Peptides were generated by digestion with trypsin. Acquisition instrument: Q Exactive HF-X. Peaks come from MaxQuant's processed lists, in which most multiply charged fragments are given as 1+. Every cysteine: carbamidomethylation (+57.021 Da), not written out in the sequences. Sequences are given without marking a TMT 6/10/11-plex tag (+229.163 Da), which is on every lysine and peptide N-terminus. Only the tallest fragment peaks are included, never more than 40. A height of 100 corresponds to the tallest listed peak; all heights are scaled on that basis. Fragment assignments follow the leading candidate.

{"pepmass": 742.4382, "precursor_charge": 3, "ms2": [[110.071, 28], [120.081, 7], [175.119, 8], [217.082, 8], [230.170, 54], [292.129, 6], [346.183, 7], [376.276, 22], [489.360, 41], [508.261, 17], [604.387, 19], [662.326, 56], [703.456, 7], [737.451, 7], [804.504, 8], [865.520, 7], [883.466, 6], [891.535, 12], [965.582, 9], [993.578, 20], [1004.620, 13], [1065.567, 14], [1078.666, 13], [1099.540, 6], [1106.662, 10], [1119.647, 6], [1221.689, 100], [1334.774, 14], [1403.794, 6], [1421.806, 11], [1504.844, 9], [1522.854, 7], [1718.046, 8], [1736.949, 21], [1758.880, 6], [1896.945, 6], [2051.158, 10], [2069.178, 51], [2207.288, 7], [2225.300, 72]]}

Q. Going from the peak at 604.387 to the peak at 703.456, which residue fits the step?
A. Difference 99.069, in line with valine (V) (residue mass 99.068).

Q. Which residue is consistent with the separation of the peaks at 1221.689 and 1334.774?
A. The difference is 113.085, which corresponds to leucine or isoleucine (L/I), residue mass 113.084.

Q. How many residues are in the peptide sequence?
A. Residues: 13.

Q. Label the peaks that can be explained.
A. y1 +K 376.276; y2 +L 489.360; y3 +D 604.387; y4 +V 703.456; y5 +T 804.504; y6 +S 891.535; y7 +L 1004.620; y8 +D 1119.647; y11 +KQI 1718.046; b2 +YD 508.261; b3 +K 865.520; b4 +Q 993.578; b5 +I 1106.662; b6 +D 1221.689; b7 +L 1334.774; b8 +S 1421.806; b9 +T 1522.854; b11 +VD 1736.949; b8-18 1403.794; b9-18 1504.844; a4 965.582; a5 1078.666; precursor 2225.300; intact tag 230.170

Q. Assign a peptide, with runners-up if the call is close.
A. {"YDKQIDLSTVDLK": 0.99}

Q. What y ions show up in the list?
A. y1, y2, y3, y4, y5, y6, y7, y8 and y11.

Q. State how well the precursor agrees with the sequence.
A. The m/z should be 742.4381 in theory, so the error is +0.2 ppm.

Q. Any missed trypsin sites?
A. 1; cleavage was missed after K3.